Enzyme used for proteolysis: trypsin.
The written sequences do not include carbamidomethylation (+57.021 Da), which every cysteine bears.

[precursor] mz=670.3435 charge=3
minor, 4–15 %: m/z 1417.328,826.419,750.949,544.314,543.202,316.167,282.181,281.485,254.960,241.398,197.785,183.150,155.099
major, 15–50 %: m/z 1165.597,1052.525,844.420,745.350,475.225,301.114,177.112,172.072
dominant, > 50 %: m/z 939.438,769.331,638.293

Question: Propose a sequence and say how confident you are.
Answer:
  NGEPLAYVLLGIMYENGR 0.99

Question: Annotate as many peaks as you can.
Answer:
| m/z | ion |
|---|---|
| 172.072 | b2 |
| 282.181 | internal-PLA |
| 301.114 | b3 |
| 475.225 | y4 |
| 544.314 | internal-PLAYV |
| 638.293 | y5 |
| 745.350 | b7 |
| 769.331 | y6 |
| 826.419 | b8-H2O |
| 844.420 | b8 |
| 939.438 | y8 |
| 1052.525 | y9 |
| 1165.597 | y10 |

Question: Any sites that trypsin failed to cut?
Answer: No missed cleavages.

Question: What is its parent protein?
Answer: beta-lactamase (AA977_05135, A0A1A9HDR7, Helicobacter pylori), residues 61 to 78 (not unique: other genes encoding it, 27).